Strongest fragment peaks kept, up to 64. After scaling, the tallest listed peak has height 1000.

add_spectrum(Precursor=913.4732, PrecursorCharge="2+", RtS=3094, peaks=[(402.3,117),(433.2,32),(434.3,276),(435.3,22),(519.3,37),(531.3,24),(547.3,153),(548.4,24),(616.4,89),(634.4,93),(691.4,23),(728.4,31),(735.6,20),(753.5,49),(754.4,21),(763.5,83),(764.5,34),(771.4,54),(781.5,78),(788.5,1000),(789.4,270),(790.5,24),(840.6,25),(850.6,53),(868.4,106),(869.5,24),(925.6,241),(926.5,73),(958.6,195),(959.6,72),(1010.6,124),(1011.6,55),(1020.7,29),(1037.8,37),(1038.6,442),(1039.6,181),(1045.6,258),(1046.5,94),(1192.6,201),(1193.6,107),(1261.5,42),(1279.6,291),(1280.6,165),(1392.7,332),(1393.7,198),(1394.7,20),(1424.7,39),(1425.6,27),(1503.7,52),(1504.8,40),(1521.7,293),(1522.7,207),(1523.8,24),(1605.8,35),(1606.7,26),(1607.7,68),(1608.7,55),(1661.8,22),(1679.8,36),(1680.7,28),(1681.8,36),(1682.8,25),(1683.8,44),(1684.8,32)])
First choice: (+304.21)-ELSFSGIPC(+57.02)EGGLR (high)
Mods: an iTRAQ 8-plex tag on the N-terminus and carbamidomethylation on C9
Precursor error: -1.6 ppm
Explained intensity: 80%
Cleavages seen: 10 of 13
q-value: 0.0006
Observed mass: 1824.932 Da
Residues whose order the peaks leave open: G11-R14
Marked peaks: 788.5 = y7; 1038.6 = b7; 1392.7 = y13; 1279.6 = y12; 434.3 = b1; 789.4 = y7 M+1; 1045.6 = y10; 925.6 = b6; 1192.6 = y11; 1393.7 = y13 M+1; 958.6 = y9; 1039.6 = b7 M+1; 1280.6 = y12 M+1; 547.3 = b2; 1010.6 = a7; 402.3 = y4; 1193.6 = y11 M+1; 868.4 = b5; 1046.5 = y10 M+1; 634.4 = b3; 616.4 = b3-H2O; 763.5 = b4-H2O; 781.5 = b4; 926.5 = b6 M+1; 959.6 = y9 M+1; 771.4 = y7-NH3; 850.6 = b5-H2O; 753.5 = a4; 1424.7 = b10; 1020.7 = b7-H2O; 1425.6 = b10 M+1; 840.6 = a5; 548.4 = b2 M+1; 531.3 = y5; 869.5 = b5 M+1; 691.4 = y6; 435.3 = b1 M+1

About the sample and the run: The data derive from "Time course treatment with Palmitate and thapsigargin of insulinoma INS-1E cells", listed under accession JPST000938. Origin (species): Rattus rattus. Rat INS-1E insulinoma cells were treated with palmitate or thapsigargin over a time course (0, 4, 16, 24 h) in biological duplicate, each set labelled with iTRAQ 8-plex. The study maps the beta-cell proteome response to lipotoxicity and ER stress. Protease: trypsin. Instrument: LTQ Orbitrap Velos, CID. Fragment tolerance: 0.5 m/z.